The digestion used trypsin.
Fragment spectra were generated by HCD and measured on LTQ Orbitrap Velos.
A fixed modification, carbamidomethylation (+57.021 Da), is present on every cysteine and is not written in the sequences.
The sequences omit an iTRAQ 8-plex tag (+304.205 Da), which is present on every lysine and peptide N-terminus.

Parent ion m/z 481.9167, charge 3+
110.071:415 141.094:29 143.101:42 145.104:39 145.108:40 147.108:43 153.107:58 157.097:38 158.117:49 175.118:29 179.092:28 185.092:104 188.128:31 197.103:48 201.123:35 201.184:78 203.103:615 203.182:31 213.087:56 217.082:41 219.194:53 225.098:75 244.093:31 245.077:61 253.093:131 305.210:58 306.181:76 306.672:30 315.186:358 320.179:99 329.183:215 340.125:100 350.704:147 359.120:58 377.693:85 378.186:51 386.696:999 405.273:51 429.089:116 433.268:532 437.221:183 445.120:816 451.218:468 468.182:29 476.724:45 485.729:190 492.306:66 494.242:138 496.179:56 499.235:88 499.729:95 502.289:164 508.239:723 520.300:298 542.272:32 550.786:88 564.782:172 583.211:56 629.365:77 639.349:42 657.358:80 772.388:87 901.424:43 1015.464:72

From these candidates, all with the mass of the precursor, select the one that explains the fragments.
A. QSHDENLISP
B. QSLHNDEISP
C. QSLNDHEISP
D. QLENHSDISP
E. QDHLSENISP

A - QSHDENLISP. In terms of matched b and y ions, the counts are 12 for A, 4 for B, 4 for C, 3 for D and 3 for E.

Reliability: 99%
Peak identities:
| m/z | ion |
|---|---|
| 110.07 | imm H |
| 185.09 | y2-H2O |
| 197.10 | int SH-CO |
| 201.12 | int IS |
| 203.10 | y2 |
| 217.08 | int DE-CO |
| 225.10 | int SH |
| 244.09 | int EN |
| 245.08 | int DE |
| 253.09 | int HD |
| 305.21 | tag ion |
| 320.18 | b3-H2O++ |
| 329.18 | b3++ |
| 340.13 | int SHD |
| 359.12 | int DEN |
| 377.69 | b4-H2O++ |
| 378.19 | b4-NH3++ |
| 386.70 | b4++ |
| 405.27 | a1 |
| 433.27 | b1 |
| 451.22 | b5++ |
| 492.31 | a2 |
| 496.18 | int HDEN |
| 499.24 | b6-H2O++ |
| 499.73 | b6-NH3++ |
| 502.29 | b2-H2O |
| 508.24 | b6++ |
| 520.30 | b2 |
| 564.78 | b7++ |
| 629.37 | a3 |
| 639.35 | b3-H2O |
| 657.36 | b3 |
| 772.39 | b4 |
| 901.42 | b5 |
| 1015.46 | b6 |